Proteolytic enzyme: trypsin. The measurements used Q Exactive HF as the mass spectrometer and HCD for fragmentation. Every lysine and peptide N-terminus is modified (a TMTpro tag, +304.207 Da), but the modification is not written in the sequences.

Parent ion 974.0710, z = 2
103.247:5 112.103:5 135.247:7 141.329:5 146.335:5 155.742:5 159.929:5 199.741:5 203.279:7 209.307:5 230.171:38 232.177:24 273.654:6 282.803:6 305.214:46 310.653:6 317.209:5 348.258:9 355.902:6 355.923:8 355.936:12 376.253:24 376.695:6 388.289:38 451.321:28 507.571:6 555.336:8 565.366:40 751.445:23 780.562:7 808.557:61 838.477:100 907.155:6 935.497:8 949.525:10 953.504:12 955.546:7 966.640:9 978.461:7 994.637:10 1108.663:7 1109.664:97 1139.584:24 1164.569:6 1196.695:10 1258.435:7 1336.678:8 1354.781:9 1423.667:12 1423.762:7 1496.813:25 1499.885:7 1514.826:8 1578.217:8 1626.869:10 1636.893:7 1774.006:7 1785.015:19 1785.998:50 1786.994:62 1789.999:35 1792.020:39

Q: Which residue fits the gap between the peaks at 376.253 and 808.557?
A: The separation is 432.304, consistent with lysine (K) with a TMTpro tag at residue mass 432.302.

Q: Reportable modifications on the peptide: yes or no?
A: No, none to report.

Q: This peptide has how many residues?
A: 8 residues long.

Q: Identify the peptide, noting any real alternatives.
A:
1) AKWDSWNK | 99%

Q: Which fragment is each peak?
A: {"838.477": "y4+", "1109.664": "b4+", "808.557": "b2+", "305.214": "cleaved tag", "565.366": "y2+", "451.321": "y1+", "1496.813": "b7+", "376.253": "b1+", "1139.584": "y6+", "751.445": "y3+", "953.504": "y5+", "1196.695": "b5+", "994.637": "b3+", "966.640": "a3+", "348.258": "a1+", "555.336": "b4++", "935.497": "y5-H2O+", "780.562": "a2+"}

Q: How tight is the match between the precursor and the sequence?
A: Calculated m/z: 974.0671; error: +4.0 ppm.

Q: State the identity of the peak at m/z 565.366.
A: mz=565.366; ion=y2+; description=the last 2 residues (NK), charge 1+

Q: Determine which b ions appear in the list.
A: b1, b2, b3, b4, b5 and b7.